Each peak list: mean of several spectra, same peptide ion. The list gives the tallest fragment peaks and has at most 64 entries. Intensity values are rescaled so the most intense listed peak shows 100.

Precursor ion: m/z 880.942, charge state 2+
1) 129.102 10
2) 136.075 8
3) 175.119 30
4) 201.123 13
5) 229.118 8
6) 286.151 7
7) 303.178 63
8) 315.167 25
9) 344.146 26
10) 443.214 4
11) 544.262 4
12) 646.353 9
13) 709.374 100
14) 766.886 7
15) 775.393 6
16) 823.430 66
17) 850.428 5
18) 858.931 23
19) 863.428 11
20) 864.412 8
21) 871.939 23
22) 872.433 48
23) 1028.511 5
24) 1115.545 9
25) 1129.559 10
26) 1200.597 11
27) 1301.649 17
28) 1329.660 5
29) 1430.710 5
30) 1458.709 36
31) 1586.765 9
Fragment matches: 175.119 -> y1 +R | 303.178 -> y2 +Q | 646.353 -> y5 +TLE | 775.393 -> y6 +E | 709.374 -> y12^2+ | 766.886 -> y13^2+ +D | 823.430 -> y14^2+ +L | 229.118 -> b2 +DL | 344.146 -> b3 +D | 443.214 -> b4 +V | 544.262 -> b5 +T | 1329.660 -> b12 | 1458.709 -> b13 +E | 1586.765 -> b14 +Q | 286.151 -> y2-NH3 | 1028.511 -> y8-NH3 | 1129.559 -> y9-NH3 | 1200.597 -> y10-NH3 | 1301.649 -> y11-NH3 | 201.123 -> a2 | 1430.710 -> a13 | 871.939 -> parent-H2O^2+ | 872.433 -> parent-NH3^2+
Ranking:
  DLDVTATNRETLEQR | very strong, 99%
Mods: none | Chemical formula: C71H121N23O29 | Calculated mass: 1759.8701 Da | Share of listed intensity explained: 84% | From protein: Carbonic anhydrase 2 (can, P61517) | Protein positions: 190-204 | Stretches of unproven order: A6-R9, T11-L12

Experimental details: Organism(s): Escherichia coli. Fragmentation | HCD.